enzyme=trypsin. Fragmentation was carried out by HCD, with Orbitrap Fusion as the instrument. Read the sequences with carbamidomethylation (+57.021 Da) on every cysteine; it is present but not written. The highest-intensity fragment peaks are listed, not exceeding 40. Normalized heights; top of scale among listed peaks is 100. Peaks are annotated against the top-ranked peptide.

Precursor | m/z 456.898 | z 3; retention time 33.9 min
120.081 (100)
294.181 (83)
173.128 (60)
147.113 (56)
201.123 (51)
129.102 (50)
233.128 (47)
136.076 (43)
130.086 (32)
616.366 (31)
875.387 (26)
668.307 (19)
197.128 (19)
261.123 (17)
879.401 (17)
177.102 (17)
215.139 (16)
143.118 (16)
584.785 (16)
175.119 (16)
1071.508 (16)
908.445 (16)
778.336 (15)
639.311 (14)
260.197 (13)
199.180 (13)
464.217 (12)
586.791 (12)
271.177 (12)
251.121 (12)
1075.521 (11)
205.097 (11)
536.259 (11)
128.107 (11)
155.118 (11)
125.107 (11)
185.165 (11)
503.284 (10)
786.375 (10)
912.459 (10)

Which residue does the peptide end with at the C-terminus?
K = lysine.

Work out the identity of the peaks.
147.11 [y1], 294.18 [y2], 908.45 [y7], 1071.51 [y8], 536.26 [y8²⁺], 584.79 [y9²⁺], 201.12 [b2], 129.10 [y1-H2O], 130.09 [y1-NH3], 778.34 [y6-NH3], 173.13 [a2], 233.13 [internal PY-CO], 261.12 [internal PY], 120.08 [imm(F)], 136.08 [imm(Y)]

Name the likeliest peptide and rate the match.
- LSPYLDRDDFK (prob. 99%)

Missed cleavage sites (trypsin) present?
1; cleavage was missed after R7.

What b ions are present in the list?
b2.

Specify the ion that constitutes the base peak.
The annotation at m/z 120.081 is imm(F), which stands for the immonium ion of phenylalanine.

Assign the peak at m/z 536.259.
The ion at m/z 536.259 is y8²⁺, corresponding to the last 8 residues (YLDRDDFK), charge 2+.